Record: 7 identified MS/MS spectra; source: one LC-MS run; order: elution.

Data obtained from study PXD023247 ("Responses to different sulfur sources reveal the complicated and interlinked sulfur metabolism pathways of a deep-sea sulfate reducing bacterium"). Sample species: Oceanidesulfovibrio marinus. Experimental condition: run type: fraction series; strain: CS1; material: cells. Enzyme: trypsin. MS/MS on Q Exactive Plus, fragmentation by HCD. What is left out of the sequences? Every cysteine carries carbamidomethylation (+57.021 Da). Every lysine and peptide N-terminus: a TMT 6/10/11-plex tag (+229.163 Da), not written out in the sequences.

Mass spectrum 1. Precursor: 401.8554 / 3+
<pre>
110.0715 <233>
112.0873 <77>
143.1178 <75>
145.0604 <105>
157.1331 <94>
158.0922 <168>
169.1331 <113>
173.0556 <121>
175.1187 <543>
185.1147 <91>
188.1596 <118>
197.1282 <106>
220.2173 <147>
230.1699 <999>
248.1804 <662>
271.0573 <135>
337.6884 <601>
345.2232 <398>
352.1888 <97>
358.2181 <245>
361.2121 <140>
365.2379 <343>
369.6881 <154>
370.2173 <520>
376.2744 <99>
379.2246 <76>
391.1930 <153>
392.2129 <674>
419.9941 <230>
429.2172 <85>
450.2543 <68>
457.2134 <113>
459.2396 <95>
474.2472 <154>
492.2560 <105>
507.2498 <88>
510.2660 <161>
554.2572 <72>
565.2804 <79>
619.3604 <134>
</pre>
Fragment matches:
112.0873,imm R-NH3
158.0922,y_1-NH3
175.1187,y_1
230.1699,cleaved tag
391.1930,y_3
565.2804,b_3
Proposed sequence: DGYTM[Oxidation]TDR, 0.90

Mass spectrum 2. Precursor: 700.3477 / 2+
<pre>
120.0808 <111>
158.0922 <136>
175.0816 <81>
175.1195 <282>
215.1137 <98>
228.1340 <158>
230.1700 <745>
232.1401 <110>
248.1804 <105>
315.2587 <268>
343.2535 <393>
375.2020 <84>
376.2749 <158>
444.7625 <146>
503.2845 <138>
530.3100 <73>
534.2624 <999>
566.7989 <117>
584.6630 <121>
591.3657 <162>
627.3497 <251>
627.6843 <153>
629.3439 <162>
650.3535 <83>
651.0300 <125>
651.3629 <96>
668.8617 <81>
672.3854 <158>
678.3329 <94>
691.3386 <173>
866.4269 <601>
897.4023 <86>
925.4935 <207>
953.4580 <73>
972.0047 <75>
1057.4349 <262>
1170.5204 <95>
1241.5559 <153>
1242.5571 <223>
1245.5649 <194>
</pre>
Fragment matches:
120.0808,imm F
158.0922,y_1-NH3
175.1195,y_1
215.1137,y_2-NH3
230.1700,cleaved tag
232.1401,y_2
315.2587,a_1
343.2535,b_1
503.2845,b_2
534.2624,y_5
650.3535,b_3
691.3386,p-H2O++
866.4269,b_5
897.4023,y_8
953.4580,b_6
1057.4349,y_9
Proposed sequence: ICFTDSSQGR, 0.99

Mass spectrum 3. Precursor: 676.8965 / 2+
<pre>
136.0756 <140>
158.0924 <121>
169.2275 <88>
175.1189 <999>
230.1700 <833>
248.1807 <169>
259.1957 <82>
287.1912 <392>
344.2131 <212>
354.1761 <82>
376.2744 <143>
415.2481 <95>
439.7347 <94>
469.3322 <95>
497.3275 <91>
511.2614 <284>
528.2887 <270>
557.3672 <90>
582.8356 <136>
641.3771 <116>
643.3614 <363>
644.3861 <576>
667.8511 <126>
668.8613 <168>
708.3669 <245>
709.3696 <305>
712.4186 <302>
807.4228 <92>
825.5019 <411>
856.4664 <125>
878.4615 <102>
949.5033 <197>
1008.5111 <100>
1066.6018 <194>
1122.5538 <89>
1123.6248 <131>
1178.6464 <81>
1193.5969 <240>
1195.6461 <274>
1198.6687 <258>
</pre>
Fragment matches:
158.0924,y_1-NH3
175.1189,y_1
230.1700,cleaved tag
259.1957,a_1
287.1912,b_1
354.1761,int PAGQ
469.3322,a_3
497.3275,b_3
511.2614,y_5-NH3
528.2887,y_5
641.3771,b_5
712.4186,b_6
825.5019,b_7
856.4664,y_9
1066.6018,y_11
Proposed sequence: GPLGSAIPAGQR, 0.99

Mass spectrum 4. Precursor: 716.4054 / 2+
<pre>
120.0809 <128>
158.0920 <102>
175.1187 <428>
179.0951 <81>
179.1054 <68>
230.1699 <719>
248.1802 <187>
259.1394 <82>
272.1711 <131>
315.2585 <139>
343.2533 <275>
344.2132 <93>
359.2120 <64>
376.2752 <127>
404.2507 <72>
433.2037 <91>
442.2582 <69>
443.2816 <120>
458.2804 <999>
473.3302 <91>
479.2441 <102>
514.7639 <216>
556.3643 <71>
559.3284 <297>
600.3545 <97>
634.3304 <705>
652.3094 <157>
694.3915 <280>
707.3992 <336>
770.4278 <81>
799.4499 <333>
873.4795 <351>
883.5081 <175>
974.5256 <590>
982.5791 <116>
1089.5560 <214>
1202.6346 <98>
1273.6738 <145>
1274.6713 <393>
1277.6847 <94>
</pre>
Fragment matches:
158.0920,y_1-NH3
175.1187,y_1
230.1699,cleaved tag
259.1394,y_2-NH3
315.2585,a_1
343.2533,b_1
433.2037,y_4-NH3
458.2804,b_2
559.3284,b_3
707.3992,p-H2O++
770.4278,b_6
873.4795,y_9
883.5081,b_7
974.5256,y_10
982.5791,b_8
1089.5560,y_11
Proposed sequence: LDTPGGLVSSTR, 0.99

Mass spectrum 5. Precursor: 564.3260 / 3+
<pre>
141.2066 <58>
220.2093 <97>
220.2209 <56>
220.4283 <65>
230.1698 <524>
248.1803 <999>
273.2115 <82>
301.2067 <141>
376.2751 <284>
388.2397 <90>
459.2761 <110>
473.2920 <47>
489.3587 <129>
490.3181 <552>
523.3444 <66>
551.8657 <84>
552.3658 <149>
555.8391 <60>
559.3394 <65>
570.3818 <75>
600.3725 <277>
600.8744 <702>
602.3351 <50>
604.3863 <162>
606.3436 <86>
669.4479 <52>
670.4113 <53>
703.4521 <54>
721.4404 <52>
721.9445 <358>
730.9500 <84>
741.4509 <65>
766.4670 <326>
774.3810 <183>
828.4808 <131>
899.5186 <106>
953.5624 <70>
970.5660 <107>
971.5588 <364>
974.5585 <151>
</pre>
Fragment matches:
230.1698,cleaved tag
376.2751,y_1
473.2920,b_3
489.3587,y_2
602.3351,b_4
604.3863,y_3
703.4521,y_4
774.3810,b_6
Proposed sequence: TAAEGDLTVDIK, 0.90

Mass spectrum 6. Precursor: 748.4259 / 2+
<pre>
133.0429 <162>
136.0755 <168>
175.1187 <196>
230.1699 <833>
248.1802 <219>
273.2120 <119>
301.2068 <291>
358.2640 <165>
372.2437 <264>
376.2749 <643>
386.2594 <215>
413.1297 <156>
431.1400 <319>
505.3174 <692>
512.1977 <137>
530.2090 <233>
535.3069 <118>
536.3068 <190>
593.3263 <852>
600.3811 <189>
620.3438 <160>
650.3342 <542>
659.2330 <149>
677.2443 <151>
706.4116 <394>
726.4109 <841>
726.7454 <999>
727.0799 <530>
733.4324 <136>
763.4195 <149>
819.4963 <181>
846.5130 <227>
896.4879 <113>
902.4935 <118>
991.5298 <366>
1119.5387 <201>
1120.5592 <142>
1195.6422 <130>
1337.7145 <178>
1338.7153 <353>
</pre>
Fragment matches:
136.0755,imm Y
230.1699,cleaved tag
273.2120,a_1
301.2068,b_1
358.2640,y_1-H2O
372.2437,b_2
376.2749,y_1
505.3174,y_2
535.3069,b_3
620.3438,y_3
650.3342,b_4
733.4324,y_4
763.4195,b_5
846.5130,y_5
991.5298,b_7
1195.6422,y_8
Proposed sequence: AAYDILDEK, 0.99

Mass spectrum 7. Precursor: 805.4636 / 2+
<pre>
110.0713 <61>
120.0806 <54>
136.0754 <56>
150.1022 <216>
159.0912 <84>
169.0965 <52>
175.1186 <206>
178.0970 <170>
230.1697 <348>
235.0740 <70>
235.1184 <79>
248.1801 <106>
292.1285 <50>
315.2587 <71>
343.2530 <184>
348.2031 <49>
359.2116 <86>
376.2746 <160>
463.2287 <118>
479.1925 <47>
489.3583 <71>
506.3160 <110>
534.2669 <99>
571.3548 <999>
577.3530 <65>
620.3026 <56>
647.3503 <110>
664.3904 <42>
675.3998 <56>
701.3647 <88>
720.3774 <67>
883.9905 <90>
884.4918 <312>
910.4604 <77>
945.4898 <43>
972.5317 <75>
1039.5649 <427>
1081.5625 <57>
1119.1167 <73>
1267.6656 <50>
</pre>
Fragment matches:
120.0806,imm F
136.0754,imm Y
175.1186,y_1
230.1697,cleaved tag
315.2587,a_1
343.2530,b_1
506.3160,b_2
571.3548,y_5
577.3530,b_3
664.3904,b_4
1039.5649,b_7
1267.6656,y_11
Proposed sequence: LYASFLDPVLSR, 0.99